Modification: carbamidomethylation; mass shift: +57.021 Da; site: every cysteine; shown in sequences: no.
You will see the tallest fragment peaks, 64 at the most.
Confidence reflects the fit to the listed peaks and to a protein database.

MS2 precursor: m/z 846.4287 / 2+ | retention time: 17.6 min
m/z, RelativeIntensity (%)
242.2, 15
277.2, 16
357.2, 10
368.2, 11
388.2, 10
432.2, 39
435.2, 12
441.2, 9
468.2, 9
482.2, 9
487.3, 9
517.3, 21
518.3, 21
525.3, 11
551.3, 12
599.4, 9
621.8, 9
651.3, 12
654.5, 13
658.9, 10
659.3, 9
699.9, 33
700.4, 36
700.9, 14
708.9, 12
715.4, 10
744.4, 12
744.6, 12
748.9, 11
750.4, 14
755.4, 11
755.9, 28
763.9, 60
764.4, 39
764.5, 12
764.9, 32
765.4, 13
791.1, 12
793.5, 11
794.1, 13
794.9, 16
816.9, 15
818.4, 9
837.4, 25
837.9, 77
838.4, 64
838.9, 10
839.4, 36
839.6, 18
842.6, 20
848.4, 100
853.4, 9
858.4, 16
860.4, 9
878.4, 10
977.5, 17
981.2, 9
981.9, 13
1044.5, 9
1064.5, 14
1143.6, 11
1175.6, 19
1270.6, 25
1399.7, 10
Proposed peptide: LKDCPTGRITQQQF
Estimated confidence: 0.99
Chemical formula: C72H118N22O23S
Precursor mass error: -1.9 ppm
Bond coverage: 9 of 13
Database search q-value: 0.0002
Organism: Homo sapiens
Neutral mass: 1690.843 Da
Order not shown by the fragments: L1-K2, P5-T6, G7-R8, T10-Q11
Annotated peaks:
763.9	b13^2
764.4	y6
699.9	b12^2
837.4	prec-H2O^2
1270.6	b11
517.3	b4
1175.6	y10
977.5	y8
277.2	y2-NH3
242.2	b2
744.4	a7
651.3	y5
715.4	b6
357.2	b3

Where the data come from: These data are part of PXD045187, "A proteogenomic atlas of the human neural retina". The analysed material came from Homo sapiens. Sample conditions: material: neural retina; clinical group: healthy (no visual impairment). Proteolysis: chymotrypsin. The instrument was timsTOF Pro 2. Expect fragment mass errors of up to 0.5 m/z.